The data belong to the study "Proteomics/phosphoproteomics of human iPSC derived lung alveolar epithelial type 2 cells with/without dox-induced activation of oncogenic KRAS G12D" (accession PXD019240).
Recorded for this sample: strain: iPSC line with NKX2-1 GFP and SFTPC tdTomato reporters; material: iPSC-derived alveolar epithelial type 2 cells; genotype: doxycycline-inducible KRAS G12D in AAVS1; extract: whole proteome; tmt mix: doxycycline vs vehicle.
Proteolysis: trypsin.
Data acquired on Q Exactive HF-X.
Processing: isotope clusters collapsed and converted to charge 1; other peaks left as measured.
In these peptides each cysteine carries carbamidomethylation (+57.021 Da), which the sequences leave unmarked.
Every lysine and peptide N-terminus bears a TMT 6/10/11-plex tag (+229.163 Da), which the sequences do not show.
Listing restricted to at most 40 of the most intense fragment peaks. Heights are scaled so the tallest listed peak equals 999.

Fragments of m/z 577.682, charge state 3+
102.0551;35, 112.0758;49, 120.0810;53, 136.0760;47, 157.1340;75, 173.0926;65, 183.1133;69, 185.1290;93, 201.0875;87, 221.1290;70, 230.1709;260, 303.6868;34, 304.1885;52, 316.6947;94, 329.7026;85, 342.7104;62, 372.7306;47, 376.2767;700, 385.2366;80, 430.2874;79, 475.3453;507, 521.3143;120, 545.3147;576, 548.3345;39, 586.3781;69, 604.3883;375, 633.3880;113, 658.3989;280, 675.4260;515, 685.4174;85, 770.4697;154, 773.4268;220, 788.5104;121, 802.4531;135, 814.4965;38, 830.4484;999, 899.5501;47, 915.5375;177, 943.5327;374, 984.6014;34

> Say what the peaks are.
376.2767  y1
475.3453  y2
604.3883  y3
675.4260  y4
788.5104  y5
430.2874  b2
545.3147  b3
658.3989  b4
773.4268  b5
830.4484  b6
943.5327  b7
586.3781  y3-H2O
329.7026  y4-NH3^2
802.4531  a6
915.5375  a7
157.1340  int IA-CO
173.0926  int AE-CO
185.1290  int IA
201.0875  int AE
102.0551  imm. E
230.1709  cleaved tag

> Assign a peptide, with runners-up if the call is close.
{"SLDLDGIIAEVK": "99%"}

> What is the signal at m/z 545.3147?
Peak m/z 545.3147 -> b3: the first 3 residues (SLD), charge 1+.

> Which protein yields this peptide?
Keratin, type II cytoskeletal 7 (KRT7, P08729), residues 254 to 265.

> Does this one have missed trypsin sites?
Count: 0.

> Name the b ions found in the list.
b2, b3, b4, b5, b6 and b7.